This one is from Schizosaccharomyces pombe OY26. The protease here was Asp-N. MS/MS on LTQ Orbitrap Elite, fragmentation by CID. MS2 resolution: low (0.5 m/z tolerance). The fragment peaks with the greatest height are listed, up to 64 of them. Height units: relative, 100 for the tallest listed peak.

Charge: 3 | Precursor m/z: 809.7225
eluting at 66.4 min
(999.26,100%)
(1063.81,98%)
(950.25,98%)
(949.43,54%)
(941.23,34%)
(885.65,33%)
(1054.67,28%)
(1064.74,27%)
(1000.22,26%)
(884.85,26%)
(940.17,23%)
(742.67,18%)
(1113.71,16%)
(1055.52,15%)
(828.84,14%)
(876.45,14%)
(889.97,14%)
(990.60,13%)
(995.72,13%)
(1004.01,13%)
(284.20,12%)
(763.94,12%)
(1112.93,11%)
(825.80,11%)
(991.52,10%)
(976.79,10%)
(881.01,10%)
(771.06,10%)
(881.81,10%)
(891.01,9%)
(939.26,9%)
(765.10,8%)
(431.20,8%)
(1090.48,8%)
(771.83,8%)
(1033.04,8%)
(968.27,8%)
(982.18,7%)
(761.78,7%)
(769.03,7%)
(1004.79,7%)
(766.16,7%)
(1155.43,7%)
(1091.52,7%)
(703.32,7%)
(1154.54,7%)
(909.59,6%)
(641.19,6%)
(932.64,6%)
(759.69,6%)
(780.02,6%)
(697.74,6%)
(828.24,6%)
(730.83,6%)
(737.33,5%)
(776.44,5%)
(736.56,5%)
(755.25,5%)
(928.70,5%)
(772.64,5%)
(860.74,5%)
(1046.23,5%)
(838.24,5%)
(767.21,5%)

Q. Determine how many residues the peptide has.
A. Residues: 20.

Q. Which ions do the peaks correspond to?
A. 763.94 y12²⁺, 828.84 y13²⁺ +E, 949.43 y15²⁺ +EI, 999.26 y16²⁺ +V, 1063.81 y17²⁺ +E, 1112.93 y18²⁺ +V, 431.20 b4, 1090.48 b18²⁺, 1154.54 b19²⁺ +Q, 1054.67 y17-H2O²⁺, 284.20 b3-H2O, 742.67 y18³⁺ or b13-H2O²⁺, 884.85 y14²⁺ or b15-H2O²⁺

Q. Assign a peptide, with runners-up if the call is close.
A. DSVEVEIENMKNNKRETYQT
Conf.: confident